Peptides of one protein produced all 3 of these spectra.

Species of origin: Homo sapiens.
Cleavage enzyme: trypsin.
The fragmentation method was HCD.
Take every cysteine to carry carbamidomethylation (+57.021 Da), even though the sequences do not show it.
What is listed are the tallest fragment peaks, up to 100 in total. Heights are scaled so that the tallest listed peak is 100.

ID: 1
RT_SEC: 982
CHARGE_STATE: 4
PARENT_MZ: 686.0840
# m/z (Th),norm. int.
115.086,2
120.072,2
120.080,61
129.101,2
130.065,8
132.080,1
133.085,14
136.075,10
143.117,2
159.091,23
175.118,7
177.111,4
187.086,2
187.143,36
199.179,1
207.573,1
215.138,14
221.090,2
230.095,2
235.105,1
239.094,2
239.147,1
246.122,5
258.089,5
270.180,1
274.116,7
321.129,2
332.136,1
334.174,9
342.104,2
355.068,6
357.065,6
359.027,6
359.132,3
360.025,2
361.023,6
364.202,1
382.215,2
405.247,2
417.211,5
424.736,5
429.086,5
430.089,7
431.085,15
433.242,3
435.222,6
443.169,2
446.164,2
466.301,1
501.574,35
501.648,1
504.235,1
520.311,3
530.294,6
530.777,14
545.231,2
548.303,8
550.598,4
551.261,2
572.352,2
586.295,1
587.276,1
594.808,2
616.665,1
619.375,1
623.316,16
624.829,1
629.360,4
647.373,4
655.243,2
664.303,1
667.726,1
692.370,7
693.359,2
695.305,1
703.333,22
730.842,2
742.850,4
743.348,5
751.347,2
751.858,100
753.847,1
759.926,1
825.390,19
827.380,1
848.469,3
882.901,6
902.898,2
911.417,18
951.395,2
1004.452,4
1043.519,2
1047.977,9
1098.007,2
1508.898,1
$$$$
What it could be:
* TLYGIVSWGDFPCGQPDRPGVYTR (confidence 0.99)
Fragment assignments: 751.858 y13++; 120.080 immonium F; 187.143 a2+; 501.574 y13+++; 159.091 immonium W; 703.333 y12++; 825.390 y14++; 911.417 y16++; 623.316 y11++; 530.777 y9++; 215.138 b2+; 136.075 immonium Y; 1047.977 y18++; 334.174 int(LYG); 548.303 b5+; 175.118 y1+; 274.116 int(SW); 692.370 y6+; 882.901 y15++; 530.294 b5-H2O+; 435.222 b4+; 258.089 int(PC); 246.122 int(SW-CO); 424.736 y7++; 417.211 b4-H2O+; 743.348 y13-NH3++; 1004.452 y17++; 629.360 b6-H2O+; 742.850 y13-H2O++; 550.598 y14+++; 647.373 b6+; 848.469 y7+; 359.132 int(WGD); 520.311 a5+; 433.242 int(YGIV); 443.169 int(PCGQ); 230.095 int(PC-CO); 446.164 int(SWGD); 1043.519 y9-NH3+; 221.090 int(YG); 594.808 y10++; 902.898 y16-NH3++; 655.243 int(PCGQPD); 586.295 y10-NH3++; 619.375 a6+; 270.180 int(GIV)

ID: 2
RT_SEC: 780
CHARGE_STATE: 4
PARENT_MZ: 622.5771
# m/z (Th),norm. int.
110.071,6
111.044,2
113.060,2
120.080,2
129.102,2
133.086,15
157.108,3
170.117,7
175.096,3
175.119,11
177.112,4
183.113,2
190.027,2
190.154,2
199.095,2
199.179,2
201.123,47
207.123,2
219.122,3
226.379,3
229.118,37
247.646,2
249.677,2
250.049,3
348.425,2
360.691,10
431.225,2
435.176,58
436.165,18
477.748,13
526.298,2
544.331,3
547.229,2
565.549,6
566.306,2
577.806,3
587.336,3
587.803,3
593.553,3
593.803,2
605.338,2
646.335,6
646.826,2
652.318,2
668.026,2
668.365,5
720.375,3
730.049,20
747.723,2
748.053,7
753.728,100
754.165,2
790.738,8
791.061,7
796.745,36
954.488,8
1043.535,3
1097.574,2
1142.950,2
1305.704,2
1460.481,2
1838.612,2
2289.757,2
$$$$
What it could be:
* VEAGEQVREVVHSIPHPEYRR (confidence 0.99)
Fragment assignments: 753.728 y19+++; 201.123 a2+; 229.118 b2+; 796.745 y20+++; 730.049 y18+++; 477.748 y7++; 175.119 y1+; 360.691 y5++; 954.488 y7+; 646.335 y10++; 565.549 y19++++; 110.071 immonium H; 577.806 y9++; 157.108 y1-H2O+; 720.375 y5+; 431.225 y10+++; 668.026 y16+++; 247.646 y3++

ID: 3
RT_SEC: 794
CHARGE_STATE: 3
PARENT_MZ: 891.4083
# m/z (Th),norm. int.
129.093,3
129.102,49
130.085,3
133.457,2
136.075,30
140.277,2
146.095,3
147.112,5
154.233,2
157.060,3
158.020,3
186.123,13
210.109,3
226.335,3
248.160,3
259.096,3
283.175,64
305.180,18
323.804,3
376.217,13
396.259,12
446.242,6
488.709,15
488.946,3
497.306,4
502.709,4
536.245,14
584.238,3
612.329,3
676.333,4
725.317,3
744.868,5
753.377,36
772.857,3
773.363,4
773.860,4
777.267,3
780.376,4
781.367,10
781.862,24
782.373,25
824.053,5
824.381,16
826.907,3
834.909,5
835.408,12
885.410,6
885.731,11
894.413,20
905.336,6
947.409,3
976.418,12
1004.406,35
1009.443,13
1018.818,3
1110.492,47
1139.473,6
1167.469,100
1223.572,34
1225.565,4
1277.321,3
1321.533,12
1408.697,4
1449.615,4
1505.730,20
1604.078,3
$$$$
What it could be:
* SDEECRQVYPGKITDNMLCAGTK (confidence 0.99)
Fragment assignments: 1167.469 b9+; 283.175 int(PGK); 129.102 y1-H2O+; 1110.492 y10+; 753.377 y14++; 1004.406 b8+; 1223.572 y11+; 136.075 immonium Y; 781.862 b13++; 1505.730 y14+; 894.413 y8+; 305.180 y3+; 536.245 y5+; 1009.443 y9+; 186.123 int(GK); 376.217 y4+; 396.259 int(PGKI); 1321.533 b11+; 885.731 p-NH3+++; 1139.473 a9+; 905.336 b7+; 885.410 p-H2O+++; 147.112 y1+; 834.909 y15++; 824.053 y21+++; 744.868 y14-NH3++; 502.709 b8++; 676.333 y12++; 497.306 int(PGKIT); 1449.615 b12+; 773.860 b13-NH3++ M+1; 773.363 b13-NH3++; 1408.697 y13+; 780.376 y7+; 584.238 b9++; 772.857 b13-H2O++; 612.329 int(PGKITD); 248.160 y2+; 725.317 b12++; 130.085 y1-NH3+

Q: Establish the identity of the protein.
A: Kallikrein-13 (KLK13, Q9UKR3).

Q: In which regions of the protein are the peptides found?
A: VEAGEQVREVVHSIPHPEYRR (94-114), SDEECRQVYPGKITDNMLCAGTK (185-207), TLYGIVSWGDFPCGQPDRPGVYTR (227-250).

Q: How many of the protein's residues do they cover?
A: The covered part amounts to 68 of 277 residues (25%).